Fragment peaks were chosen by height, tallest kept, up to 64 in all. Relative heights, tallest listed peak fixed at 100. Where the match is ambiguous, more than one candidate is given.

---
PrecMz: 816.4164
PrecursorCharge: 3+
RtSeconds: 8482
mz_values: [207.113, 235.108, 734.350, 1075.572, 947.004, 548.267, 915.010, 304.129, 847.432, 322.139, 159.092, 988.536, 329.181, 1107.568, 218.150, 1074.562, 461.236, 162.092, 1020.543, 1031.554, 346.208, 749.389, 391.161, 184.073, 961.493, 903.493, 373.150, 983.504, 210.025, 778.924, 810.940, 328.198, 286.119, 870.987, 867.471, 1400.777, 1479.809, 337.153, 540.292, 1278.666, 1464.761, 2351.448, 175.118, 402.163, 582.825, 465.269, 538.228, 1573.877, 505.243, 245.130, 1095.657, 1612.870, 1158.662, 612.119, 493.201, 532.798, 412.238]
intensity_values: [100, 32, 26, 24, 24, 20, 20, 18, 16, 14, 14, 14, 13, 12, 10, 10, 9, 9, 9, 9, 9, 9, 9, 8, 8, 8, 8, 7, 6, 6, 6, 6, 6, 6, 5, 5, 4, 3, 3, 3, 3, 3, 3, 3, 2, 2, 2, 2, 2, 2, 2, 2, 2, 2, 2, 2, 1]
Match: SFSSFSALRPFLM[Oxidation]ILWSDQAK [99%]
Modifications: oxidation on M13 | Backbone bonds with an ion: 12 of 20 | From protein: Plasma protease C1 inhibitor (LOC106602690, A0A1S3RGH0)
Fragment assignments: 159.092: W immonium; 207.113: a2; 218.150: y2; 235.108: b2; 245.130: internal-PF; 304.129: b3-18; 322.139: b3; 328.198: y3-18; 329.181: y3-17; 346.208: y3; 391.161: b4-18; 402.163: internal-SDQA; 461.236: y4; 538.228: b5-18; 548.267: y5; 734.350: y6; 810.940: y13(2+); 847.432: y7; 867.471: y14(2+); 983.504: b9; 1107.568: y9; 1464.761: y12

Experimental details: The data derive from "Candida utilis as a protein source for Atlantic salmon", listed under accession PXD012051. The sample was sourced from Salmo salar. Sample conditions: material: blood plasma. Enzymatic digestion was performed using trypsin. Instrument for these spectra: Q Exactive.